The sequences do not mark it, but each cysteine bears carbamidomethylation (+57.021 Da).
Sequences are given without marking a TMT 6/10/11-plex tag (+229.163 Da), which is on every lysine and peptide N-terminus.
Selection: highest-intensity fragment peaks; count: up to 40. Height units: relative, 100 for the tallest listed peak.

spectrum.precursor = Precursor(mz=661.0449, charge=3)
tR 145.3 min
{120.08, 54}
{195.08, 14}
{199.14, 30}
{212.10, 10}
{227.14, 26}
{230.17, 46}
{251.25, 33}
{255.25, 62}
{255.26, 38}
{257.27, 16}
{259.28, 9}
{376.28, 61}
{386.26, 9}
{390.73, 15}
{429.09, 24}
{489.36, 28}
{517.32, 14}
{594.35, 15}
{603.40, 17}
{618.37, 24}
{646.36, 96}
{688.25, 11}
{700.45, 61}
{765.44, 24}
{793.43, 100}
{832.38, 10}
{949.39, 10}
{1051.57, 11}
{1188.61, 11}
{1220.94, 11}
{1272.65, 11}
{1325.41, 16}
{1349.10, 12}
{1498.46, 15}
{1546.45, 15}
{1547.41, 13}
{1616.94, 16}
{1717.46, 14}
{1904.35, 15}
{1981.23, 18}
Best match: LSSEFIFNNPNIK, near certain, 99%
Modified residues: only the fixed ones | Intensity explained: 52% | Source protein: Iron-sulfur cluster assembly 1 homolog, mitochondrial (A0A3Q2CWW8) | Residues: 134-146 | Organism: Cyprinodon variegatus | Order not shown by the fragments: L1-S3, I6-N9
Annotation:
793.43 → b(5)
646.36 → b(4)
700.45 → y(4)
376.28 → y(1)
120.08 → immonium F
230.17 → intact tag
489.36 → y(2)
618.37 → a(4)
765.44 → a(5)
603.40 → y(3)
517.32 → b(3)
212.10 → internal-NP

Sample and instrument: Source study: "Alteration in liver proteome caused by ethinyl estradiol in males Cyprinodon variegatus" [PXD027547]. Taxon: Cyprinodon variegatus. The sample: run type: fraction series; material: liver; sex: male; TMT mix: 5 ethinyl estradiol 100 ng/L pools and 5 solvent control (DMSO) pools; time: 7 days exposure. Digest: trypsin. Acquisition instrument: LTQ Orbitrap Elite.